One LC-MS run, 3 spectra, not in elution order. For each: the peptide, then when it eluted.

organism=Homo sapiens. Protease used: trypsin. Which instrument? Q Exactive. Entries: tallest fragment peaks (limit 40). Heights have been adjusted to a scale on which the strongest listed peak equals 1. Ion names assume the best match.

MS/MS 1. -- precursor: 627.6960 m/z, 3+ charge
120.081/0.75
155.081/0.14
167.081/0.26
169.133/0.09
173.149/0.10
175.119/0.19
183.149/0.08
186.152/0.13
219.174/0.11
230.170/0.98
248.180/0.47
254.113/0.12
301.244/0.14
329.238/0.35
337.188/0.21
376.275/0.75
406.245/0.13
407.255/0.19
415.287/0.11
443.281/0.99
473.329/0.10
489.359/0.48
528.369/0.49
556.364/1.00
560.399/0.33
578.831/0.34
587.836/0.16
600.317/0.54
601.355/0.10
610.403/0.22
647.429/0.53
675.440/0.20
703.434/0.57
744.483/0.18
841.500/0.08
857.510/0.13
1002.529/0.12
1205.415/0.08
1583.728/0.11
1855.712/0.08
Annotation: {"Imm-F": 120.081, "int. PG": 155.081, "tag ion": 230.170, "a1": 301.244, "b1": 329.238, "y1": 376.275, "y6-98^2": 407.255, "a2": 415.287, "b2": 443.281, "y2": 489.359, "a3": 528.369, "b3": 556.364, "y3": 560.399, "y4": 647.429, "a4": 675.440, "b4": 703.434, "y5": 744.483, "b6": 857.510}
Candidate: [TMT6plex]-VNLFPGLS[Phospho]PSALK[TMT6plex], 99%
RT (min): 97.5

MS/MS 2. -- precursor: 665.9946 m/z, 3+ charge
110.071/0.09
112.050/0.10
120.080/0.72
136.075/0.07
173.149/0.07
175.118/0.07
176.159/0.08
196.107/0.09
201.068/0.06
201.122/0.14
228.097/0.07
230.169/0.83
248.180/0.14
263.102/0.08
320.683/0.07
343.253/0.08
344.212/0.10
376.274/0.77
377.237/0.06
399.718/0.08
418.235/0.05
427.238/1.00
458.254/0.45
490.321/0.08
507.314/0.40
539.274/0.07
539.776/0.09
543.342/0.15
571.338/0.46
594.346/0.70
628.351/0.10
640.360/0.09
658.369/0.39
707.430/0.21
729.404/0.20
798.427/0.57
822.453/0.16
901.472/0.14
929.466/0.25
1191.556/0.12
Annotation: {"Imm-F": 120.080, "int. LS": 201.122, "tag ion": 230.169, "int. FD": 263.102, "b1": 344.212, "y1": 376.274, "b2": 458.254, "y2": 507.314, "a3": 543.342, "b3": 571.338, "y3": 594.346, "b4-18": 640.360, "b4": 658.369, "y4": 707.430, "b5": 729.404, "b6-98": 798.427, "y5": 822.453, "b7-98": 929.466, "b9-98": 1191.556}
Candidate: [TMT6plex]-NNLSAS[Phospho]MFDLSMK[TMT6plex], 99%
RT (min): 89.1

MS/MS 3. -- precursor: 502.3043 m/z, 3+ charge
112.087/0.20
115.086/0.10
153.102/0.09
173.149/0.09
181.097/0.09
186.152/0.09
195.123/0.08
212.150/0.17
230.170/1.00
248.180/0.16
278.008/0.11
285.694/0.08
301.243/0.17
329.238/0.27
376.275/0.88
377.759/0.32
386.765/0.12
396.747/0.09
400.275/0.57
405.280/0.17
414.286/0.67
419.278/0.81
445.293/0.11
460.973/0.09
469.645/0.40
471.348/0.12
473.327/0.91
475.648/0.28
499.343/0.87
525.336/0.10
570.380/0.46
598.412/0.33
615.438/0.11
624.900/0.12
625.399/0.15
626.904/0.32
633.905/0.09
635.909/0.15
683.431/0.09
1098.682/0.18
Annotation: {"Imm-R-17": 112.087, "tag ion": 230.170, "y3^2": 285.694, "a1": 301.243, "b1": 329.238, "y1": 376.275, "b5^2": 377.759, "b2": 400.275, "b6-98^2": 419.278, "precursor-98^3": 469.645, "a3": 471.348, "y2": 473.327, "b3": 499.343, "y3": 570.380, "b4": 598.412}
Candidate: [TMT6plex]-VAVVRT[Phospho]PPK[TMT6plex], 99%
RT (min): 48.6